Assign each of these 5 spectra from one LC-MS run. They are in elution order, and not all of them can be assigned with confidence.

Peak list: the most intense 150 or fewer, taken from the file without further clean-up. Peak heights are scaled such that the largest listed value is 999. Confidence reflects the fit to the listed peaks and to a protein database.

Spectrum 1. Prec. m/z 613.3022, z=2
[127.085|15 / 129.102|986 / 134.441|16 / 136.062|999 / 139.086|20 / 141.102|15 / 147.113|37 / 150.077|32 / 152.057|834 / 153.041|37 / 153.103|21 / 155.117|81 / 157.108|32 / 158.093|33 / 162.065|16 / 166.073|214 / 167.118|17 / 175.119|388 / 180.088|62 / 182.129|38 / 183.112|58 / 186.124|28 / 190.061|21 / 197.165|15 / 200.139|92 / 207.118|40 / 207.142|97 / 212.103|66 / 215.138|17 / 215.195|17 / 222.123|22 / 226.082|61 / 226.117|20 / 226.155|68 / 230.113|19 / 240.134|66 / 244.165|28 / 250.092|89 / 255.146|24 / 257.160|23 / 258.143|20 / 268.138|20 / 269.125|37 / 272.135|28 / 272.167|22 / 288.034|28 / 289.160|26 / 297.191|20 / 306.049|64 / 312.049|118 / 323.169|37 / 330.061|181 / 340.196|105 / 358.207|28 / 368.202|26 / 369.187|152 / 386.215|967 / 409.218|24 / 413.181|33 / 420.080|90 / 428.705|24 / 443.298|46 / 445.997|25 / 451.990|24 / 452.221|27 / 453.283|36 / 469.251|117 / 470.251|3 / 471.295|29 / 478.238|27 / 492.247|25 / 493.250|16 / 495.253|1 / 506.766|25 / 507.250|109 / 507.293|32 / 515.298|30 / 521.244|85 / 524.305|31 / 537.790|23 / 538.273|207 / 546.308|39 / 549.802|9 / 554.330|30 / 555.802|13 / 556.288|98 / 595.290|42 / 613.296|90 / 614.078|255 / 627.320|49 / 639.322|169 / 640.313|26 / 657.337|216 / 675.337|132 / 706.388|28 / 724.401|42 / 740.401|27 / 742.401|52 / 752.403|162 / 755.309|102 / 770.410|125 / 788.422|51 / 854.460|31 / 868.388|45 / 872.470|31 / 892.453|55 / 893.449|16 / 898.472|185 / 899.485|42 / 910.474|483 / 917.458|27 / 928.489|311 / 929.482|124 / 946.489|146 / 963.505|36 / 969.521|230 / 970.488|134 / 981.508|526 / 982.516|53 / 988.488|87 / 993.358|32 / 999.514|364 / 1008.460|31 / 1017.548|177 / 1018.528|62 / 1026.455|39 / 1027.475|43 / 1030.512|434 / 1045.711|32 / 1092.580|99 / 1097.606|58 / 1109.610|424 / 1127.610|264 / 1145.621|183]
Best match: KAGTITST[Phospho]PNR
Reliability: highly likely
Could also be: KAGTITS[Phospho]TPNR - less likely
Localization is not certain.
Precursor mass error: +2.8 ppm
Bond coverage: 7 of 10
Species: Mus musculus
Fragment annotation, taking the likeliest candidate: 157.108 y1-H2O, 158.093 y1-NH3, 175.119 y1, 182.129 b2-H2O, 183.112 b2-NH3, 200.139 b2, 212.103 internal AGT-H2O, 230.113 internal AGT, 240.134 b3-NH3, 257.160 b3, 272.135 y2-NH3, 289.160 y2, 340.196 b4-H2O, 358.207 b4, 368.202 y3-H2O, 369.187 y3-NH3, 386.215 y3, 443.298 a5, 453.283 b5-H2O, 469.251 y4-H3PO4, 470.251 y4-H3PO4 13C, 471.295 b5, 554.330 b6-H2O, 556.288 y5-H3PO4, 613.296 precursor++, 657.337 y6-H3PO4, 742.401 b8-H3PO4, 755.309 y6, 770.410 y7-H3PO4, 868.388 y7, 928.489 y9-H3PO4, 999.514 y10-H3PO4, 1008.460 y9-H2O, 1026.455 y9

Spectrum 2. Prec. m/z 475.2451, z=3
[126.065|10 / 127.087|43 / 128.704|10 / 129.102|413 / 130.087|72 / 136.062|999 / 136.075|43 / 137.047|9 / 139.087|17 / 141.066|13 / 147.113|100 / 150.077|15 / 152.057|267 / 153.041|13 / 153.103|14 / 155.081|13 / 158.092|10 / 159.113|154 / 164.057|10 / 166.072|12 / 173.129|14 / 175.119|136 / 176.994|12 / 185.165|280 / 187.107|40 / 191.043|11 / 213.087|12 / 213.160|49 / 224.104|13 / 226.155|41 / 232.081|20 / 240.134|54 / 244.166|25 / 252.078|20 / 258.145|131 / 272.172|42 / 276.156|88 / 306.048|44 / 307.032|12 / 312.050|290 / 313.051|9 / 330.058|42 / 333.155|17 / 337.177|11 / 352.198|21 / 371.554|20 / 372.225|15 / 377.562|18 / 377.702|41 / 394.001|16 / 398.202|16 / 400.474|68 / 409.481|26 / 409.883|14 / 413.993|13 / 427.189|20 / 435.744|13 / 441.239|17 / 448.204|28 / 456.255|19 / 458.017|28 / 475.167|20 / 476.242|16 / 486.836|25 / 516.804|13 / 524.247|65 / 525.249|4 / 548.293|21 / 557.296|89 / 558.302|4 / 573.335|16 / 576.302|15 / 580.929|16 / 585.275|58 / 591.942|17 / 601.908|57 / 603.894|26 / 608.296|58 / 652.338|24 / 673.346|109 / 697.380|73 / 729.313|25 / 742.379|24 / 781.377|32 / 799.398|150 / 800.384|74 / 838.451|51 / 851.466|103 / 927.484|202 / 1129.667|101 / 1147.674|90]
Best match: LVSVKGS[Phospho]PKGDEK
Reliability: almost certain
Precursor mass error: +1.1 ppm
Bond coverage: 6 of 12
Species: Mus musculus
Fragment annotation: 129.102 y1-H2O, 130.087 y1-NH3, 147.113 y1, 185.165 a2, 213.160 b2, 258.145 y2-H2O, 276.156 y2, 337.177 y6++, 372.225 internal SVKG, 398.202 internal PKGD, 448.204 y4, 557.296 y11-H3PO4++, 576.302 y5, 673.346 y6, 742.379 y7-H3PO4, 799.398 y8-H3PO4, 927.484 y9-H3PO4

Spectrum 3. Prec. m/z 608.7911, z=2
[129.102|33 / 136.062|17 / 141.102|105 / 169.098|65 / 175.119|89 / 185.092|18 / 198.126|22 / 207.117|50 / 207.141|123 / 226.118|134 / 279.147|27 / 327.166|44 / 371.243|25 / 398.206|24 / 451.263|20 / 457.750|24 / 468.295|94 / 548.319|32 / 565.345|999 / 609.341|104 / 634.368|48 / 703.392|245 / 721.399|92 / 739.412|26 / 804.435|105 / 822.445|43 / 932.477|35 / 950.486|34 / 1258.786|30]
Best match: APQTSS[Phospho]PPPVR
Reliability: highly likely
Precursor mass error: +2.3 ppm
Bond coverage: 6 of 10
Species: Mus musculus
Fragment annotation: 141.102 a2, 169.098 b2, 175.119 y1, 198.126 internal PQ-CO, 226.118 internal PQ, 279.147 b3-H2O, 327.166 internal PQT, 371.243 y3, 398.206 b4, 451.263 y4-NH3, 468.295 y4, 548.319 y5-NH3, 565.345 y5, 634.368 y6-H3PO4, 721.399 y7-H3PO4, 822.445 y8-H3PO4

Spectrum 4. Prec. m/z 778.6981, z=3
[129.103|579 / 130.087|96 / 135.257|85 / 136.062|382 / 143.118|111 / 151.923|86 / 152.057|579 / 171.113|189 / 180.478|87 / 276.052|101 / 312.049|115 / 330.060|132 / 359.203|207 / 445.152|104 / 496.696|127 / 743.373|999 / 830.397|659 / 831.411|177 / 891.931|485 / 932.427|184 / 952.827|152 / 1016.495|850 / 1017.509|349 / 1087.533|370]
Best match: VAASGS[Phospho]PGKSSTHASVSPASEPSR
Reliability: about even
Could also be: VAAS[Phospho]GSPGKSSTHASVSPASEPSR - less likely; VAASGSPGKSS[Phospho]THASVSPASEPSR - less likely; VAASGSPGKS[Phospho]STHASVSPASEPSR - less likely
Localization is not certain.
Species: Mus musculus
Fragment annotation, taking the likeliest candidate: 143.118 a2, 171.113 b2, 359.203 y3, 743.373 y7, 830.397 y8, 831.411 b19-H3PO4++, 1016.495 y10, 1087.533 y11

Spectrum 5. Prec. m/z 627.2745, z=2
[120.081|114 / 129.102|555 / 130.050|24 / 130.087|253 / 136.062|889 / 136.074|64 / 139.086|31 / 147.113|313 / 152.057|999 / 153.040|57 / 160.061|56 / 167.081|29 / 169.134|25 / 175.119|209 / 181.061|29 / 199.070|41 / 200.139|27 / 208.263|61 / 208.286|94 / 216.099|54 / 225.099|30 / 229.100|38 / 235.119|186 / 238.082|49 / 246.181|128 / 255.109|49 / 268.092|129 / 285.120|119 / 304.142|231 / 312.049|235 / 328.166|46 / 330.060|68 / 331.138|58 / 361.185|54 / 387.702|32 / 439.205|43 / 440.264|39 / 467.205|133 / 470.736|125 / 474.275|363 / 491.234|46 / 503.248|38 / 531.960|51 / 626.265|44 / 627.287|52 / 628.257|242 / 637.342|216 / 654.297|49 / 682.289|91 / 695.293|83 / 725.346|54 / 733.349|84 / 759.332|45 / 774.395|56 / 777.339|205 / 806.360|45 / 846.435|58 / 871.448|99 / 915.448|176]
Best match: SQS[Phospho]PHYPMVK
Reliability: almost certain
Precursor mass error: +2.6 ppm
Bond coverage: 7 of 9
Species: Mus musculus
Fragment annotation: 129.102 y1-H2O, 130.087 y1-NH3, 136.074 imm(Y), 147.113 y1, 199.070 b2-NH3, 216.099 b2, 246.181 y2, 285.120 b3-H3PO4, 328.166 internal PMV, 387.702 y6++, 470.736 y8-H3PO4++, 474.275 y4, 491.234 internal YPMV, 637.342 y5, 682.289 b6-H3PO4, 725.346 internal PHYPMV, 774.395 y6, 871.448 y7

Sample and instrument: Species: Mus musculus. Digestion enzyme: trypsin. Run on Q Exactive HF.